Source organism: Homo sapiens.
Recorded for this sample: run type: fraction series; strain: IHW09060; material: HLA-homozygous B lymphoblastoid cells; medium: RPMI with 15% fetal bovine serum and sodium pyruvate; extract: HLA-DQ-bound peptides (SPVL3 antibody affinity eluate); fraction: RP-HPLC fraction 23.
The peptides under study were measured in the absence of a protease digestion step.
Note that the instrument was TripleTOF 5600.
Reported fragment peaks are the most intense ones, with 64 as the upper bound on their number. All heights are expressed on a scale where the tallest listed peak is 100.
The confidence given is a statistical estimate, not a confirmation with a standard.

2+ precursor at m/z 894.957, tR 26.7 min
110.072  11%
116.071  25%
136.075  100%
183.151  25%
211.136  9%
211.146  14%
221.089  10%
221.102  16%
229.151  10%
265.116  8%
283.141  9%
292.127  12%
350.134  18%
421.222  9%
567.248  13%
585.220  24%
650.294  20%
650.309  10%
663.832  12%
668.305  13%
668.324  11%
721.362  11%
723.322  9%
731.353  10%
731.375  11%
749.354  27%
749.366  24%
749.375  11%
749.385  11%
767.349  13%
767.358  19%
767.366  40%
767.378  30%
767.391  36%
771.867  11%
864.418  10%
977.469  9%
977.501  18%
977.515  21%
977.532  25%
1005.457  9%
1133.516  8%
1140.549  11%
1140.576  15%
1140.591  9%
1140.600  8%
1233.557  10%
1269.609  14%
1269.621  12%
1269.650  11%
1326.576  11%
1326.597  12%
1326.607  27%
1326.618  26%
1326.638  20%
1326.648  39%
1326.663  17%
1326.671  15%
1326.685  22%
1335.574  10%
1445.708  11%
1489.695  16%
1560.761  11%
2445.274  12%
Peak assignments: 136.075 (imm Y) | 767.366 (b8) | 749.354 (b8-H2O) | 116.071 (y1) | 650.294 (b7-H2O) | 1326.638 (b13) | 350.134 (YEG internal) | 977.501 (b10) | 1489.695 (b14) | 1140.576 (b11) | 1269.609 (b12) | 211.146 (y2-H2O) | 668.305 (b7) | 567.248 (b6) | 663.832 (b13^2+) | 292.127 (GYA internal) | 1560.761 (b15) | 771.867 (b15-H2O^2+) | 110.072 (imm H) | 864.418 (b9) | 229.151 (y2)
Best hit: GDGVTHTVPIYEGYALP
ID confidence: confident, 99%
Close rivals: n/a
Share of listed intensity explained: 40%
Bond coverage: 11 of 16
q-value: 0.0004
Stretches of unproven order: G1-H6